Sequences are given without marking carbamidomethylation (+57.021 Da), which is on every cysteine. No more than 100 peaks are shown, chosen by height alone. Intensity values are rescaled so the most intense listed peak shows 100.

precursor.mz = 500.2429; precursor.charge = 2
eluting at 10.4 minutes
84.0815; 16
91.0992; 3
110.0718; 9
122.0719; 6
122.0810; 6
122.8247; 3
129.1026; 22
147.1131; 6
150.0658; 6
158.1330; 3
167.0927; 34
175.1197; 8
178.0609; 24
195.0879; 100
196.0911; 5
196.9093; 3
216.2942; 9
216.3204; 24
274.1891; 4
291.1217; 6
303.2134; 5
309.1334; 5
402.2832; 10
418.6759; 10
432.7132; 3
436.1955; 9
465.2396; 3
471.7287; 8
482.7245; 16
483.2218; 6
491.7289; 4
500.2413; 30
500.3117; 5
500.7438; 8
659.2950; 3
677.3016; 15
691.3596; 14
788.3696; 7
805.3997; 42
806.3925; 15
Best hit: GHNCEVRK (prob. 0.99)
Modified residues: only the fixed ones
Elemental formula: C39H66N16O13S
Monoisotopic mass: 998.4716 Da
Bonds covered: 6 of 7
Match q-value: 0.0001
Fragment matches: 195.0879 b2, 805.3997 y6, 167.0927 a2, 500.2413 p²⁺, 129.1026 y1-H2O, 84.0815 immonium K-NH3, 691.3596 y5, 402.2832 y3, 418.6759 b7-NH3²⁺, 110.0718 immonium H, 471.7287 y7²⁺, 500.7438 p²⁺+i, 788.3696 y6-NH3, 147.1131 y1, 291.1217 b3-H2O, 303.2134 y2, 309.1334 b3, 196.0911 b2+i, 491.7289 p-NH3²⁺

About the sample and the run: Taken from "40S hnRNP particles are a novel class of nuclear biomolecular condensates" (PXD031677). Sample: Homo sapiens. The proteins had been digested by trypsin.